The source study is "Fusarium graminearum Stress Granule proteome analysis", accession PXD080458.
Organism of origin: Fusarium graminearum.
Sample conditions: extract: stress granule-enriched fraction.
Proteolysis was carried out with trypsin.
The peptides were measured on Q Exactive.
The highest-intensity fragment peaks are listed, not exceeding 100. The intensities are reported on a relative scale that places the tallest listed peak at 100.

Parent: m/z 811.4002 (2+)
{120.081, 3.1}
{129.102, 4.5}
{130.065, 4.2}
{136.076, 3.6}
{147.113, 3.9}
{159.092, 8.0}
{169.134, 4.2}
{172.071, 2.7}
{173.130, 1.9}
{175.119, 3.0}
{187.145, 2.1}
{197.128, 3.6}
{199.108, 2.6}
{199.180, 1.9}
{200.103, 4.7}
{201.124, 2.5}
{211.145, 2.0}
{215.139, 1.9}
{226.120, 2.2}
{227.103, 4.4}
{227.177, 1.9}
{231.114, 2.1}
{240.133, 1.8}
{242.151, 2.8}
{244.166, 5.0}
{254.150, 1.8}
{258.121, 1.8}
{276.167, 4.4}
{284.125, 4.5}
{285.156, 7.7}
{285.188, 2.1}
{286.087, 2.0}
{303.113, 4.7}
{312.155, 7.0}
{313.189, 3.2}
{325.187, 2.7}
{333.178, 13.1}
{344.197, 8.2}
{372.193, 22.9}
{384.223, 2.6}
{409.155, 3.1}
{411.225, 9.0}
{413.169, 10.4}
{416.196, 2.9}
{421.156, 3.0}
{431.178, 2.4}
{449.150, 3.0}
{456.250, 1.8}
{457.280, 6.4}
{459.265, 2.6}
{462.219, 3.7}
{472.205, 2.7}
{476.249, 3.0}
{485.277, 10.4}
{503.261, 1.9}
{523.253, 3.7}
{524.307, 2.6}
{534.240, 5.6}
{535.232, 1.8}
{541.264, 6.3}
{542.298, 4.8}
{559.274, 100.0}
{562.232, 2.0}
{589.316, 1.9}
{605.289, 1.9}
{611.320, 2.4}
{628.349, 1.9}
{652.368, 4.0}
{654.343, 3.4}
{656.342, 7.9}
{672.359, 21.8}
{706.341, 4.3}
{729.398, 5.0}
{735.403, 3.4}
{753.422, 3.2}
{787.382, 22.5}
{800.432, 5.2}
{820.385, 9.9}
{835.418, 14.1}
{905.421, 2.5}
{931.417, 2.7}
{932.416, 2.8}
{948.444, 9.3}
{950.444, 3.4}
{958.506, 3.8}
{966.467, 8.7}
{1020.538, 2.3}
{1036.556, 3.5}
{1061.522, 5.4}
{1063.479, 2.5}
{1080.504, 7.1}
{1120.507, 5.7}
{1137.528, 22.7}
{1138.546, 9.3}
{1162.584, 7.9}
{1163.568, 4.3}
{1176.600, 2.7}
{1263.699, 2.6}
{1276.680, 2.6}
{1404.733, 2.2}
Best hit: (pyro)-QFLLGNMYLPEGEK, probability 99%
Mods: cyclisation to pyroglutamate on the N-terminus
Molecular formula: C75H112N16O22S
Calculated monoisotopic mass: 1620.7858 Da
Measured neutral mass: 1620.786 Da
Residues whose order the peaks leave open: Q1-L3, G12-E13
Marked peaks: 147.113: y1, 333.178: y3, 462.219: y4, 559.274: y5, 672.359: y6, 835.418: y7, 966.467: y8, 1080.504: y9, 1137.528: y10, 372.193: b3, 485.277: b4, 542.298: b5, 656.342: b6, 787.382: b7, 950.444: b8, 129.102: y1-H2O, 541.264: y5-H2O, 654.343: y6-H2O, 948.444: y8-H2O, 1063.479: y9-NH3, 1120.507: y10-NH3, 231.114: a2, 344.197: a3, 457.280: a4, 628.349: a6, 172.071: int. GN, 199.108: int. PE-CO, 199.180: int. LL-CO, 211.145: int. LP, 227.103: int. PE, 227.177: int. LL, 284.125: int. PEG, 285.156: int. LGN, 303.113: int. GNM, 409.155: int. NMY, 413.169: int. PEGE, 416.196: int. LGNM, 120.081: Imm-F, 136.076: Imm-Y